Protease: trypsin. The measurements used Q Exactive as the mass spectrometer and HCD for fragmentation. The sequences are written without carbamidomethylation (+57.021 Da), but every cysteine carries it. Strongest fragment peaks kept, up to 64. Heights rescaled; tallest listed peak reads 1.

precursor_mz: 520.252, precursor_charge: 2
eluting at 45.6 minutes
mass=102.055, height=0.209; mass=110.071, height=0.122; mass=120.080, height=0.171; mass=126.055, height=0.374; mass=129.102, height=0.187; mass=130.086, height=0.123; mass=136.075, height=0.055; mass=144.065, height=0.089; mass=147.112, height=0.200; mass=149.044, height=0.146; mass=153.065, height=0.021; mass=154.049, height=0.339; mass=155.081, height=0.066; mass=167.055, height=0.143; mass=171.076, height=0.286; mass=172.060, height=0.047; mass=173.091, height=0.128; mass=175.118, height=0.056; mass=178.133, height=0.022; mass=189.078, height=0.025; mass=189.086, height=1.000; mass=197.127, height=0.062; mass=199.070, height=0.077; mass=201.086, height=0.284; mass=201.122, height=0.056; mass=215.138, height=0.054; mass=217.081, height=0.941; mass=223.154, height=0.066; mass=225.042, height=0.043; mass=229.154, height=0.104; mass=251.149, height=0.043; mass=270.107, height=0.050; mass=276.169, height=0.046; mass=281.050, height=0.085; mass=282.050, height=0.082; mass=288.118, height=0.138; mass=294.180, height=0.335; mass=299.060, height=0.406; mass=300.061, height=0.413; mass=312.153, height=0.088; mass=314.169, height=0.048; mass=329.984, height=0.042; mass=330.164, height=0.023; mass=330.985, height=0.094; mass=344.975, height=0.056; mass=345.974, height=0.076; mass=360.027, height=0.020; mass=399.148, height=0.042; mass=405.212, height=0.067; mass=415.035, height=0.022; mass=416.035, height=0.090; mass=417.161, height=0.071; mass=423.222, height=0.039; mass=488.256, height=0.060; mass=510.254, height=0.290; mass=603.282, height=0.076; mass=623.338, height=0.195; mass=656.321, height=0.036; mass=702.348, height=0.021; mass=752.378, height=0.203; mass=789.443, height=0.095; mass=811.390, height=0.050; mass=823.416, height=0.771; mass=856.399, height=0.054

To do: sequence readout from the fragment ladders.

The 2+ precursor at m/z 520.252 corresponds to a neutral mass of 1038.489 Da.

The y series is read from the C-terminus and starts from water plus a proton (19.018):
y1 147.112: +128.094 = K
y2 294.180: +147.068 = F
y3 423.222: +129.042 = E
y4 510.254: +87.032 = S
y5 623.338: +113.084 = L/I
y6 752.378: +129.040 = E
y7 823.416: +71.038 = A
What is left from the last y ion to MH+: 216.08 = possibly D + T, or E + S

b series | from N-terminus | start H+ (1.007):
b2 217.081: +216.074 = possibly D + T, or E + S
b3 288.118: +71.037 = A
b4 417.161: +129.043 = E

What the steps support is [216.074]AELSEFK; they leave the rest open. Any L could be I.

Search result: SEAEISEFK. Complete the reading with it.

216.074 Da is SE, whose residues add up to 216.075.
Whole peptide: calculated 1038.487 Da, measured 1038.489.

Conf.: 99%
Peak identities: imm(E) = 102.055, imm(F) = 120.080, y1-H2O = 129.102, y1-NH3 = 130.086, y1 = 147.112, int. EA-CO = 173.091, a2 = 189.086, b2-H2O = 199.070, int. EA = 201.086, int. IS = 201.122, b2 = 217.081, b3-H2O = 270.107, y2-H2O = 276.169, b3 = 288.118, y2 = 294.180, int. EIS-H2O = 312.153, int. AEI = 314.169, int. EIS = 330.164, b4-H2O = 399.148, y3-H2O = 405.212, b4 = 417.161, y3 = 423.222, y4 = 510.254, y5 = 623.338, y6 = 752.378, y7 = 823.416